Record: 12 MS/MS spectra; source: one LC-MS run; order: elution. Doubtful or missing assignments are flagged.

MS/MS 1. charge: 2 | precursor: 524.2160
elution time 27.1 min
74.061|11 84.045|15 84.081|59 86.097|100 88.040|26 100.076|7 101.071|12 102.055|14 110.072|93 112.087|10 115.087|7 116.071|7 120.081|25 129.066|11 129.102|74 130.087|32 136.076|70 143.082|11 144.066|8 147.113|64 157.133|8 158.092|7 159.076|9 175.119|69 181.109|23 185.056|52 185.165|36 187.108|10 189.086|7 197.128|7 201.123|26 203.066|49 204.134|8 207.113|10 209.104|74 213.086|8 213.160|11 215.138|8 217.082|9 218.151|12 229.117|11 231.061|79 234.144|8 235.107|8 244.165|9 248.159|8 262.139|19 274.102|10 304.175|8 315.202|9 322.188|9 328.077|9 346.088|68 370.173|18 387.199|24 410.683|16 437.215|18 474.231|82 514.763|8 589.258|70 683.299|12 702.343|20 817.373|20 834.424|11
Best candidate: unidentified

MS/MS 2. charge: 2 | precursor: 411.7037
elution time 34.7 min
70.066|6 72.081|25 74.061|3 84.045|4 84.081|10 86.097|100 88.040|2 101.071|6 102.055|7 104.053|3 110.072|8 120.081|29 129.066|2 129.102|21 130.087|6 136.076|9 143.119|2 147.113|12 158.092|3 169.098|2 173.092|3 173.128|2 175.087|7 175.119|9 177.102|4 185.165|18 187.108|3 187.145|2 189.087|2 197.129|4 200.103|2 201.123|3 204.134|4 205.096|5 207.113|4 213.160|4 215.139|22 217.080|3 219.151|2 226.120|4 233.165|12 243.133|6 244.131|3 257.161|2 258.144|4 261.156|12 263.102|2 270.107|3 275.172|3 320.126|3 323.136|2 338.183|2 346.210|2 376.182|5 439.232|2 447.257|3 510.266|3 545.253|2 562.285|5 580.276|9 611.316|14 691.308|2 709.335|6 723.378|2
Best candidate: LEGFDNK (prob. 0.50)
Explained peaks:
imm L/I 86.097
imm F 120.081
a2 215.139
y1-18 129.102
y2 261.156
y1 147.113
imm K-17 84.081
y5 580.276
imm E 102.055
b2 243.133
y1-17 130.087
int. GF 205.096
y3 376.182
int. GF-28 177.102
imm E-18 84.045
y2-17 244.131
int. GFD 320.126
imm D 88.040
int. FD 263.102
y6-18 691.308

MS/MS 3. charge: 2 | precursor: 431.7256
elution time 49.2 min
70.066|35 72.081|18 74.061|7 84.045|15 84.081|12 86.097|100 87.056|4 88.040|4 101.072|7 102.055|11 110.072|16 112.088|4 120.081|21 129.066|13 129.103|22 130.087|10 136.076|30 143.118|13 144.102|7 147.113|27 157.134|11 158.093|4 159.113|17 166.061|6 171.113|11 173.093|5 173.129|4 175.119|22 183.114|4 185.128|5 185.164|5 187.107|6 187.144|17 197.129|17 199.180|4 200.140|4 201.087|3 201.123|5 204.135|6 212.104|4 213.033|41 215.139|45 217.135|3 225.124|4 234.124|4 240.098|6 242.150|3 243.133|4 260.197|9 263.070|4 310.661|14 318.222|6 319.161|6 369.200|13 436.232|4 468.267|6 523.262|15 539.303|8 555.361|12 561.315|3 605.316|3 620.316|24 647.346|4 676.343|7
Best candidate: EIPSNFR (prob. 0.25)
Explained peaks:
imm L/I 86.097
a2 215.139
imm P 70.066
y5 620.316
y1 175.119
imm F 120.081
imm E-18 84.045
y4 523.262
y5(2+) 310.661
a1 102.055
y1-17 158.093
imm R-17 112.088
b2 243.133
b2-18 225.124
y3 436.232
imm N 87.056

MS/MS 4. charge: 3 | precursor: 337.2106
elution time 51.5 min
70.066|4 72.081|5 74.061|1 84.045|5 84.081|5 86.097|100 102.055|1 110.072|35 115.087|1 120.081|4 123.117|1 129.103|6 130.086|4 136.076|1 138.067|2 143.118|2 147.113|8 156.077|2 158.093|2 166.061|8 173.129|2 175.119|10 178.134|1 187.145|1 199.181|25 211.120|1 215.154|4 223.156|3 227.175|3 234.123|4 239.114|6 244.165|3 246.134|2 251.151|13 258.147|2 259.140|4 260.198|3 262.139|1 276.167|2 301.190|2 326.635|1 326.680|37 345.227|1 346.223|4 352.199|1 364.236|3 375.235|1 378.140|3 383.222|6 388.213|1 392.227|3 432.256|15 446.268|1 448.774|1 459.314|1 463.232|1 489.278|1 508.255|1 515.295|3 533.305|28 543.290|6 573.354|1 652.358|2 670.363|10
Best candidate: LLIHTGVTR (prob. 0.99)
Intensity explained: 76%
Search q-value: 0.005
Explained peaks:
imm L/I 86.097
y6-18(2+) 326.680
imm H 110.072
y5 533.305
a2 199.181
y4 432.256
int. IH 251.151
y6 670.363
y1 175.119
int. HT 239.114
y7-18(2+) 383.222
imm V 72.081
y2-17 259.140
int. IH-28 223.156
int. LIH 364.236
b2 227.175
y7(2+) 392.227
y5-18 515.295
y2 276.167
y1-17 158.093
int. TGV 258.147
y6-18 652.358
imm T 74.061
int. HT-28 211.120
int. IHT 352.199
y3 375.235
y8(2+) 448.774

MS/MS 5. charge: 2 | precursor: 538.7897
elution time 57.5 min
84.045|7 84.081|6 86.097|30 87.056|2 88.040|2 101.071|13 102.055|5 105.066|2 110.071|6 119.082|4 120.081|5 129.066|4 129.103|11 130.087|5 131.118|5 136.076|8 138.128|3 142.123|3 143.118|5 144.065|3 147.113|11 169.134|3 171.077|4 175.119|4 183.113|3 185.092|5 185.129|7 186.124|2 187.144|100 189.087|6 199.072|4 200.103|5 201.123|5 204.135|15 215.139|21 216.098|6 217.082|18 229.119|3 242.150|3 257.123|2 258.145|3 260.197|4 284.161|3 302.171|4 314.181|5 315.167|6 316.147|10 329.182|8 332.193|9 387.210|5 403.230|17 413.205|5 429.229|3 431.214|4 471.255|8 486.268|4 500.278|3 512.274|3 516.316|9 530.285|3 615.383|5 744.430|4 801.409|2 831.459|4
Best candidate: VSAAGSEAKTR (prob. 0.35)
Explained peaks:
b4 329.182
imm E-18 84.045
imm K-17 84.081
imm E 102.055
y1 175.119
b3 258.145
parent-17(2+) 530.285
b9 801.409

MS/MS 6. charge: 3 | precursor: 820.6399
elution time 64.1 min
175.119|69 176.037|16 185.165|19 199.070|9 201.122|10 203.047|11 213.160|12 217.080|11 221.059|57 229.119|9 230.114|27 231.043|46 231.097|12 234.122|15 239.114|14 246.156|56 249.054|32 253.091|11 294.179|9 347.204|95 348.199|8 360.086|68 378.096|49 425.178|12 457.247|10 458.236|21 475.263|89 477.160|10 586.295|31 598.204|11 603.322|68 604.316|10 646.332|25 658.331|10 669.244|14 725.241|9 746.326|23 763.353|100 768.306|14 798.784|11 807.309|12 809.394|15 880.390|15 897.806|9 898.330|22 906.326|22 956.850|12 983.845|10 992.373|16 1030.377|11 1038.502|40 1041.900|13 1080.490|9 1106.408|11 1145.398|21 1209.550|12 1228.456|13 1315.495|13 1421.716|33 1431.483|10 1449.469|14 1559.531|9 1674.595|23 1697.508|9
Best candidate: unassigned

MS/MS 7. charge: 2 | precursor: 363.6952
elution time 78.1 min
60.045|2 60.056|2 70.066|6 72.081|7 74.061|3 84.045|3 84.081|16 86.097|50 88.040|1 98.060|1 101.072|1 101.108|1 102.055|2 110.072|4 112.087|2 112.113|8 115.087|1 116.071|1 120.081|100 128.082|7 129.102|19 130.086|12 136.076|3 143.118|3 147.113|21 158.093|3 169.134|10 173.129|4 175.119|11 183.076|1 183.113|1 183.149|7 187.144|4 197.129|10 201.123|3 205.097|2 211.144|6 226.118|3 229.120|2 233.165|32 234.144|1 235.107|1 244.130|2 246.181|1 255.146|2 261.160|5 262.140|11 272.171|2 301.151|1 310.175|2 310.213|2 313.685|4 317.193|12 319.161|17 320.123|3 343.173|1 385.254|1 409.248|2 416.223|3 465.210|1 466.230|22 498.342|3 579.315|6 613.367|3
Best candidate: unassigned

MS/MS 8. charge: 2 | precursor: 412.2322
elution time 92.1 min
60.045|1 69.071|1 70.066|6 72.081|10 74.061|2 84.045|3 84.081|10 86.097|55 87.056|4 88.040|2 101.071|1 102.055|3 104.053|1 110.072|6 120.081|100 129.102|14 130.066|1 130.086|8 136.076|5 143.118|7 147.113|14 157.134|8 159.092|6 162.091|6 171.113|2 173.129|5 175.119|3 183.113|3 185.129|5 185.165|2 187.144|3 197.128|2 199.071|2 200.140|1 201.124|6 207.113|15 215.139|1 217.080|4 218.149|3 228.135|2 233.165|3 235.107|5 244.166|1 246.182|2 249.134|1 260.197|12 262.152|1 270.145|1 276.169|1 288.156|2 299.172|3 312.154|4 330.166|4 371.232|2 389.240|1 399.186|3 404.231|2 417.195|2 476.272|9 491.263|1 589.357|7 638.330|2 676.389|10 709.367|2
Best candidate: FSLSELK (prob. 0.95)
Intensity explained: 71%
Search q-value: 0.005
Explained peaks:
imm F 120.081
imm L/I 86.097
a2 207.113
y1 147.113
y1-18 129.102
y2 260.197
y6 676.389
imm K-17 84.081
y4 476.272
y1-17 130.086
y5 589.357
int. SL 201.124
int. SL-28 173.129
b2 235.107
int. LSE 330.166
int. LSE-18 312.154
imm E-18 84.045
int. SL-18 183.113
imm E 102.055
int. SLSE 417.195
y3-18 371.232
int. SLS 288.156
imm S 60.045
int. SLS-18 270.145
y3 389.240

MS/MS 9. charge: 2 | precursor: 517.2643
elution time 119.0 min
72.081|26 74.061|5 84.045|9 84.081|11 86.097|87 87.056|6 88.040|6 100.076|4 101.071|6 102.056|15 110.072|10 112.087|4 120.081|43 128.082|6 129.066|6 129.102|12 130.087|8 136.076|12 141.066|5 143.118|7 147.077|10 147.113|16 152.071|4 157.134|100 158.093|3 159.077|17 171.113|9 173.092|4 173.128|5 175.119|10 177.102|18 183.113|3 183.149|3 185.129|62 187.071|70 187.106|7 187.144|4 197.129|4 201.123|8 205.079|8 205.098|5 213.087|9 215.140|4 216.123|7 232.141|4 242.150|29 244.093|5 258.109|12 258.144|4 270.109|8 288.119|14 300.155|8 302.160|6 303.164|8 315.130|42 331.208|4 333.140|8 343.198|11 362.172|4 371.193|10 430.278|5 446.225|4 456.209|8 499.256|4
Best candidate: unknown

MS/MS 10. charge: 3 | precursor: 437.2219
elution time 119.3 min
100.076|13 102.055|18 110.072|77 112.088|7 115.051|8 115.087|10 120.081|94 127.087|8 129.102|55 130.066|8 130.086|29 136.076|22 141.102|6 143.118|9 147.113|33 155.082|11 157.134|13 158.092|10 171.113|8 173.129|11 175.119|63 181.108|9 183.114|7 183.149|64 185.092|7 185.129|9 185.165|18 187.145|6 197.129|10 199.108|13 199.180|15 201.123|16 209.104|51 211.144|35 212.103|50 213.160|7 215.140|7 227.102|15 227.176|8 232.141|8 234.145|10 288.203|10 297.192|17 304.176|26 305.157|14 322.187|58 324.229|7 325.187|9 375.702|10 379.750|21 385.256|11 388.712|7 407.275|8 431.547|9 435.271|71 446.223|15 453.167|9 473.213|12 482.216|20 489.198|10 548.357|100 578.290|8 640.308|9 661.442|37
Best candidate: none found
Seems to contain ions of: GGPLLIFR (2+, m/z 436.77): b2 115.051, y1 175.119, b3 212.103, y2 322.187, b4 325.187, y3 435.271, y4 548.357, y5 661.442

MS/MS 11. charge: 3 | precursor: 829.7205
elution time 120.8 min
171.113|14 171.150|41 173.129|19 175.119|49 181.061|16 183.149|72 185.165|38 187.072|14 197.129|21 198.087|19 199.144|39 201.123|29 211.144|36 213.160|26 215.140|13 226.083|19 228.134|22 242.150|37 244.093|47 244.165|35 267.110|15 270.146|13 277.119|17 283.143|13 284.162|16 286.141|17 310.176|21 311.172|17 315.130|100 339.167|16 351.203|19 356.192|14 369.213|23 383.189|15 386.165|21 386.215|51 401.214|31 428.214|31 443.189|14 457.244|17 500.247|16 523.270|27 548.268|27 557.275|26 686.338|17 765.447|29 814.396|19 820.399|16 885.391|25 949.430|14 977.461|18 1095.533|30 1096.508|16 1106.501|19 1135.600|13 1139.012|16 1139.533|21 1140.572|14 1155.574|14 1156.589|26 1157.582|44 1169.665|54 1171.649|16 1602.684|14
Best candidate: QNINSSLQSDFFEYQYHPNR (prob. 0.99)
Intensity explained: 16%
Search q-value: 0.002
Explained peaks:
y3 386.215
y1 175.119
y4 523.270
b2-17 226.083
y6 814.396
y8 1106.501
y7 977.461
y5 686.338
b3-17 339.167
y12 1602.684
b3 356.192

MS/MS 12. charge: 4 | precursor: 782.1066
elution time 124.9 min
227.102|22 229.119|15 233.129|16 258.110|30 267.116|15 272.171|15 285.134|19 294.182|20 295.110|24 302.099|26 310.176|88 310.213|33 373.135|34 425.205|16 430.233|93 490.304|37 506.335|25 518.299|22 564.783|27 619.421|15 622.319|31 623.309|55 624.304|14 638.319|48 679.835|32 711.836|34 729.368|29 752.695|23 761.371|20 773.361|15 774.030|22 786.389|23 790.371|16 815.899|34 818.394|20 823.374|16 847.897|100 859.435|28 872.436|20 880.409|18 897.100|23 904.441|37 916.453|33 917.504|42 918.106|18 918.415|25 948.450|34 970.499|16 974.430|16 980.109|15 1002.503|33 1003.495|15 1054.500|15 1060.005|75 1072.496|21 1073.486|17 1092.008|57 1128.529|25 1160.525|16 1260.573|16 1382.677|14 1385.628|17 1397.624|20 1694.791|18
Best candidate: none found

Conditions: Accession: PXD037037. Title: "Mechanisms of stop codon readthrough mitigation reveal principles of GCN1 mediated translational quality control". Species listed for the study: Caenorhabditis elegans and Homo sapiens. Digest: trypsin. Which instrument and fragmentation? Q Exactive HF and HCD.